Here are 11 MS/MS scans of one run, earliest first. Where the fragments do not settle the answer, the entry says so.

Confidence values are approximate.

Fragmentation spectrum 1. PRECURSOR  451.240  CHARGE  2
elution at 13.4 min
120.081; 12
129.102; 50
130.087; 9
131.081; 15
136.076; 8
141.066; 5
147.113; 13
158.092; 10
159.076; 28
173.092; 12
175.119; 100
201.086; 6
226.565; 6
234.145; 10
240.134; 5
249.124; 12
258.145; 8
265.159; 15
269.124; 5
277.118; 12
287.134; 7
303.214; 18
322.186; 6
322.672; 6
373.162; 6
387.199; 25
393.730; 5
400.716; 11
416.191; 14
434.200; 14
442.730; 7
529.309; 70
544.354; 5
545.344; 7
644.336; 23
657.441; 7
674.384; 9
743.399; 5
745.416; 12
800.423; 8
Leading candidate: TGVDPEKR - 99%
Modified residues: none; Share of listed intensity explained: 55%; Source protein: Small ribosomal subunit protein uS13 (rpsM, H9UD72); Peptide ends: one end was not made by the enzyme
Interpreted peaks: 175.119 y1+, 303.214 y2+, 529.309 y4+, 265.159 y4++, 644.336 y5+, 322.672 y5++, 743.399 y6+, 800.423 y7+, 400.716 y7++, 159.076 b2+, 258.145 b3+, 158.092 y1-NH3+, 141.066 b2-H2O+, 240.134 b3-H2O+, 131.081 a2+, 442.730 precursor-NH3++

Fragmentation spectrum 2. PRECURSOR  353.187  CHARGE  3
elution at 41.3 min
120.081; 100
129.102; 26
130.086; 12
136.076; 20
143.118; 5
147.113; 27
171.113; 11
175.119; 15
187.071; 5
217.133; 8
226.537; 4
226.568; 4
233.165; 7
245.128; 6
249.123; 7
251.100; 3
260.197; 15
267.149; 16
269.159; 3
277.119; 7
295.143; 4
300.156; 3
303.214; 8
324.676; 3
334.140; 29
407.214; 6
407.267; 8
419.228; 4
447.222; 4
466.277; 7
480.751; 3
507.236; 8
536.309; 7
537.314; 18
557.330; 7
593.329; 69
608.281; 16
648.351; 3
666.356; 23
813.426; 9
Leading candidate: PFFEAYKR - 99%
Modified residues: none; Share of listed intensity explained: 50%; Source protein: Fe-S oxidoreductase (Ferpe_0414, H9UAL1); Peptide ends: one end was not made by the enzyme
Interpreted peaks: 175.119 y1+, 303.214 y2+, 466.277 y3+, 537.314 y4+, 269.159 y4++, 666.356 y5+, 813.426 y6+, 407.214 y6++, 480.751 y7++, 245.128 b2+, 648.351 y5-H2O+, 324.676 y5-H2O++, 217.133 a2+, 249.123 internal FE-CO, 267.149 internal FF-CO, 277.119 internal FE, 295.143 internal FF, 120.081 imm F, 136.076 imm Y

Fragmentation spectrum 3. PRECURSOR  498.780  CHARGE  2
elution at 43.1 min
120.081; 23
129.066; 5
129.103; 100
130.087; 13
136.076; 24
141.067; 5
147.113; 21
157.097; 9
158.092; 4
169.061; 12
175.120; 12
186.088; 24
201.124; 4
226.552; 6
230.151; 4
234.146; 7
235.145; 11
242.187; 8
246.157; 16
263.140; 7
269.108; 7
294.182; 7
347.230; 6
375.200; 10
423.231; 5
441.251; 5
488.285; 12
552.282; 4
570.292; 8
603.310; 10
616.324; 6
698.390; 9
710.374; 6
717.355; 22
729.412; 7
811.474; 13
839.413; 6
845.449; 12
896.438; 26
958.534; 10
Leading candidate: GQLKEFFK - 99%
Modified residues: none; Share of listed intensity explained: 48%; Source protein: Rubrerythrin diiron-binding domain-containing protein (Ferpe_1144, H9UCK2); Peptide ends: one end was not made by the enzyme
Interpreted peaks: 147.113 y1+, 294.182 y2+, 441.251 y3+, 570.292 y4+, 698.390 y5+, 811.474 y6+, 186.088 b2+, 129.103 y1-H2O+, 130.087 y1-NH3+, 552.282 y4-H2O+, 169.061 b2-NH3+, 158.092 a2+, 120.081 imm F

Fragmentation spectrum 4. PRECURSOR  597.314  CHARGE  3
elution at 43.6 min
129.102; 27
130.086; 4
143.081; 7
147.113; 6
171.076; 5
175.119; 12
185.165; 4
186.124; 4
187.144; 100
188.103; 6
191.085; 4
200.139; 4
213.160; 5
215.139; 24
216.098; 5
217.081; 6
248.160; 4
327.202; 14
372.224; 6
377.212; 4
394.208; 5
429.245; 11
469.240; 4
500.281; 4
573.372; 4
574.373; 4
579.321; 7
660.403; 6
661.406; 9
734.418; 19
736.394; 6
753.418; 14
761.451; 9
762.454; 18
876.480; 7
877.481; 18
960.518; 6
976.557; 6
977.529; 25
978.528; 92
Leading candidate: NTAQNTSKDELLNLTK - 60%; alternatively something unlisted - 40%
Interpreted peaks: 147.113 y1+, 248.160 y2+, 216.098 b2+, 129.102 y1-H2O+, 130.086 y1-NH3+, 188.103 a2+

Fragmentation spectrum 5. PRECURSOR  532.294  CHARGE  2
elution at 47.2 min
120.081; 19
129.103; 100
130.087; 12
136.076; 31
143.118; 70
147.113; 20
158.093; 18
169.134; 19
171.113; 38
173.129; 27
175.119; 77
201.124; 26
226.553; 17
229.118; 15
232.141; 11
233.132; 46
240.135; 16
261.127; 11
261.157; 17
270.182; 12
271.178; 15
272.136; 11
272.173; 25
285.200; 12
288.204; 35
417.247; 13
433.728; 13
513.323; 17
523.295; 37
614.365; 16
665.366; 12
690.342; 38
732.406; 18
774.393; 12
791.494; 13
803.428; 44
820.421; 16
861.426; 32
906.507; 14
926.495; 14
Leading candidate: GIVEYIQKN - 60%; alternatively VAVFEDKQK - 5%; alternatively something unlisted - 35%
Another sequence also explains some of the peaks.
Interpreted peaks (best match): 261.157 y2+, 665.366 y5+, 171.113 b2+, 270.182 b3+, 803.428 b7+, 143.118 a2+, 523.295 precursor-H2O++, 136.076 imm Y

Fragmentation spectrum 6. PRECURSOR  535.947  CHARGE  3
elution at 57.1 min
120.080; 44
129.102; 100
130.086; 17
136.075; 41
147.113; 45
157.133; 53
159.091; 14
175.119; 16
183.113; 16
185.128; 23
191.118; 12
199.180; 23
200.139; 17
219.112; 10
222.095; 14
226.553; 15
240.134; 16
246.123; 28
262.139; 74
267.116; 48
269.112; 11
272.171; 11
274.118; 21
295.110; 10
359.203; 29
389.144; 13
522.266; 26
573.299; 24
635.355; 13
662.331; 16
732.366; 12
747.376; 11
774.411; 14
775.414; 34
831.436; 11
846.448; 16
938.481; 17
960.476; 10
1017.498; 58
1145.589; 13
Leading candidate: LAFEKGEVD[Dehydrated]IYSPR - 90%
Modified residues: dehydration on D9; Share of listed intensity explained: 39%; Source protein: ABC-type dipeptide transport system, periplasmic component (Ferpe_1837, H9UEE5)
Interpreted peaks: 175.119 y1+, 272.171 y2+, 359.203 y3+, 522.266 y4+, 635.355 y5+, 732.366 y6+, 831.436 y7+, 960.476 y8+, 1017.498 y9+, 1145.589 y10+, 573.299 y10++, 185.128 b2+, 157.133 a2+, 120.080 imm F, 136.075 imm Y

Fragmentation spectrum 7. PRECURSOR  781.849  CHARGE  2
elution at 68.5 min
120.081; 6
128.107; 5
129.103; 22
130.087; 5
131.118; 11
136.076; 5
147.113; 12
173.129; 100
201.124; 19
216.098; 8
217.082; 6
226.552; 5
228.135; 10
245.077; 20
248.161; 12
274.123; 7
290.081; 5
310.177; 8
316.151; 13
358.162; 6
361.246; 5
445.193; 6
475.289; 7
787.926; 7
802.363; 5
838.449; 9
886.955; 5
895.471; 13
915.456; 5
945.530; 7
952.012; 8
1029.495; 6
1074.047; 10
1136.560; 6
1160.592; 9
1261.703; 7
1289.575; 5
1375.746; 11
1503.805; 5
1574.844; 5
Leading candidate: LC[Carbamidomethyl]EMNLDYVDYK - 75%; alternatively LC[Carbamidomethyl]EMNVEYVDYK - 15%
Another sequence also explains some of the peaks.
Interpreted peaks (best match): 147.113 y1+, 310.177 y2+, 802.363 y6+, 915.456 y7+, 1029.495 y8+, 1289.575 y10+, 274.123 b2+, 129.103 y1-H2O+, 130.087 y1-NH3+, 136.076 imm Y

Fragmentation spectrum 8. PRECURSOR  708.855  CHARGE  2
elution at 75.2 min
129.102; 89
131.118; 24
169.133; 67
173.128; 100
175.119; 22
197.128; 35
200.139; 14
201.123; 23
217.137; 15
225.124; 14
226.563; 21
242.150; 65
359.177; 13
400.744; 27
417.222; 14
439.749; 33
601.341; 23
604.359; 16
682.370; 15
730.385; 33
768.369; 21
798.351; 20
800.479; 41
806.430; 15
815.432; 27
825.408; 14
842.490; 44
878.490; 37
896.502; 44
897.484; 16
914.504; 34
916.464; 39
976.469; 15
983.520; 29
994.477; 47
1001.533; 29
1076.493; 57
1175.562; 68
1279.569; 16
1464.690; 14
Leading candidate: IQVC[Carbamidomethyl]WEALAGGGR - 99%
Modified residues: carbamidomethylation on C4; Share of listed intensity explained: 26%; Source protein: tRNA (adenine(58)-N(1))-methyltransferase TrmI (Ferpe_1947, H9UEQ3); Peptide ends: one end was not made by the enzyme
Interpreted peaks: 175.119 y1+, 417.222 y5+, 601.341 y7+, 730.385 y8+, 916.464 y9+, 1076.493 y10+, 1175.562 y11+, 242.150 b2+, 225.124 b2-NH3+

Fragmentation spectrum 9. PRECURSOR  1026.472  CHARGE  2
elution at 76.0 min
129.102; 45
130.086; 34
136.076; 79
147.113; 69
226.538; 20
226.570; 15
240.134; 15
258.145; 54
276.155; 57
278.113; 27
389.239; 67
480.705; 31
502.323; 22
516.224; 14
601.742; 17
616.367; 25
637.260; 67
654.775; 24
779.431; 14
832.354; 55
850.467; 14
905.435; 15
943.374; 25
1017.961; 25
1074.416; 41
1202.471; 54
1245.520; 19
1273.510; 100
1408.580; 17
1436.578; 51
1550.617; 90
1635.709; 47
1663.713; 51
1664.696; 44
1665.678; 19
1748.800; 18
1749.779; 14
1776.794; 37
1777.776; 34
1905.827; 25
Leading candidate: C[Pyro-carbamidomethyl]VPC[Carbamidomethyl]REGTMQAYNILEK - 75%; alternatively something unlisted - 25%
Interpreted peaks: 147.113 y1+, 276.155 y2+, 389.239 y3+, 502.323 y4+, 616.367 y5+, 779.431 y6+, 850.467 y7+, 905.435 y15++, 943.374 b8+, 1074.416 b9+, 1202.471 b10+, 601.742 b10++, 1273.510 b11+, 637.260 b11++, 1436.578 b12+, 1550.617 b13+, 1663.713 b14+, 832.354 b14++, 1776.794 b15+, 1905.827 b16+, 129.102 y1-H2O+, 130.086 y1-NH3+, 258.145 y2-H2O+, 1245.520 a11+, 1408.580 a12+, 1635.709 a14+, 1748.800 a15+, 1017.961 precursor-NH3++, 278.113 internal YN, 136.076 imm Y

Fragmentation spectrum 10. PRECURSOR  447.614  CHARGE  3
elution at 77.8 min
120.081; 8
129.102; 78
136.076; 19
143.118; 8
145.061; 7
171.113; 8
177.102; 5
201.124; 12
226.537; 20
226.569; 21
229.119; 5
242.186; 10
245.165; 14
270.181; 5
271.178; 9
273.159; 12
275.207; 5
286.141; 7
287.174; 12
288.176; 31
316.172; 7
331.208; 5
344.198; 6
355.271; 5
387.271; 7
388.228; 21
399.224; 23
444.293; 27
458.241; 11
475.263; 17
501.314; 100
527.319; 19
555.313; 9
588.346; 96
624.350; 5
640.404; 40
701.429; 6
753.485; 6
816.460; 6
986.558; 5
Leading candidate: no confident match

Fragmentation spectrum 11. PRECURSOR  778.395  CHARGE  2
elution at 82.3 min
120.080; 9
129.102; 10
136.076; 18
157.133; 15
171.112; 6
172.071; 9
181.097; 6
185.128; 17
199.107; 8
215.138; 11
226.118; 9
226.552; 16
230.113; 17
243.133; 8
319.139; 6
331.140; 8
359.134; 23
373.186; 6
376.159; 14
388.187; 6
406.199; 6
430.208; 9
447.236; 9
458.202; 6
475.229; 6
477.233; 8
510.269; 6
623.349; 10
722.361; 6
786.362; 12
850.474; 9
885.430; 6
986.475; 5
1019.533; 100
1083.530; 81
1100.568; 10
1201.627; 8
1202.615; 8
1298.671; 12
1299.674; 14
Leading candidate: EIYALMSLYKNPN - 60%; alternatively something unlisted - 40%
Interpreted peaks: 230.113 y2+, 243.133 b2+, 406.199 b3+, 477.233 b4+, 475.229 y8-NH3++, 388.187 b3-H2O+, 215.138 a2+, 136.076 imm Y

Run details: Sampled organism(s): Fervidobacterium pennivorans DSM 9078. Sample details: strain: DSM 9078; genome: CP003260. The peptides result from digestion with trypsin. Analysis was carried out on Orbitrap Exploris 480.